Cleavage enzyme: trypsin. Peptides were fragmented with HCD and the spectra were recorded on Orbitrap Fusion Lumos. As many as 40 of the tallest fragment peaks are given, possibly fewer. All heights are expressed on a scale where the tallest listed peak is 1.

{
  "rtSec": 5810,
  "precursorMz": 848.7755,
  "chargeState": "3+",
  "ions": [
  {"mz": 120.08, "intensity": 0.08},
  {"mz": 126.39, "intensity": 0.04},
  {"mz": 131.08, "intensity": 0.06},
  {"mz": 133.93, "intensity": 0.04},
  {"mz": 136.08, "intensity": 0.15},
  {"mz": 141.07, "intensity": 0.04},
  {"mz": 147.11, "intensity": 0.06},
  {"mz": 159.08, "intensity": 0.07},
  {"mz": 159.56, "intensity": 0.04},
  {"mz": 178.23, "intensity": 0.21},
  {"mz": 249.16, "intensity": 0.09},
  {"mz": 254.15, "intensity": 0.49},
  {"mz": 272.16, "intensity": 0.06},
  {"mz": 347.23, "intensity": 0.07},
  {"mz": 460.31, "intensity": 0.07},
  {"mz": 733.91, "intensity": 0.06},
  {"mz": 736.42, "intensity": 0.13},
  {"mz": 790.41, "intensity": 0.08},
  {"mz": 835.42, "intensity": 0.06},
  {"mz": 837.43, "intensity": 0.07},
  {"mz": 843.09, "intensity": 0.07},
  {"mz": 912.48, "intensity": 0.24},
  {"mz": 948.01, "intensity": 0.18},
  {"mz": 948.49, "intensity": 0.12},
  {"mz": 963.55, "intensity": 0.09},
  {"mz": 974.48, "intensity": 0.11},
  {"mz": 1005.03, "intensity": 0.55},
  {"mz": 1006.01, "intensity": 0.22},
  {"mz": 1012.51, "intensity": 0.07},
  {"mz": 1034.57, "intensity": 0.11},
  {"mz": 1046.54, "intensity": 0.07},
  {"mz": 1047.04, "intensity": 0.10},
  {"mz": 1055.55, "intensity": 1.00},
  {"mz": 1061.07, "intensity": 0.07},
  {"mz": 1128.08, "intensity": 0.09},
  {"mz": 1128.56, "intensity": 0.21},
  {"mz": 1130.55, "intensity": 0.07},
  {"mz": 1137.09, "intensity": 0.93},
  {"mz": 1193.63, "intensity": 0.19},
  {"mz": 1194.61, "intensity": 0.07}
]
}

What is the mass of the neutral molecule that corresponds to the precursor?
From (m/z − 1.00728) × 3 we get 2543.305 Da.

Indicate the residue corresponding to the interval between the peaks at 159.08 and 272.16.
The peaks are 113.08 apart, matching leucine or isoleucine (L/I) with residue mass 113.08.

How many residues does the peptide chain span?
22 residues long.

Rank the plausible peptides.
1. GTIYTNAEIDREFANLFELTVK	0.99

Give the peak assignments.
immonium F = 120.08; a2 = 131.08; immonium Y = 136.08; b2-18 = 141.07; y1 = 147.11; b2 = 159.08; b3-18 = 254.15; b3 = 272.16; y3 = 347.23; y4 = 460.31; y12^2 = 733.91; y6 = 736.42; parent-17^3 = 843.09; y15^2 = 912.48; y16^2 = 948.01; y8 = 963.55; y17^2 = 1005.03; y18-18^2 = 1046.54; y18-17^2 = 1047.04; y18^2 = 1055.55; y19-18^2 = 1128.08; y19-17^2 = 1128.56; y19^2 = 1137.09; y20^2 = 1193.63

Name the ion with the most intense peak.
That peak, m/z 1055.55, is y18^2: the last 18 residues (TNAEIDREFANLFELTVK), charge 2+.

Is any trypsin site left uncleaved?
The enzyme failed to cut after R11, giving a count of 1.

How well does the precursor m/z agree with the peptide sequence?
Calculated m/z 848.7709 implies an error of +5.5 ppm.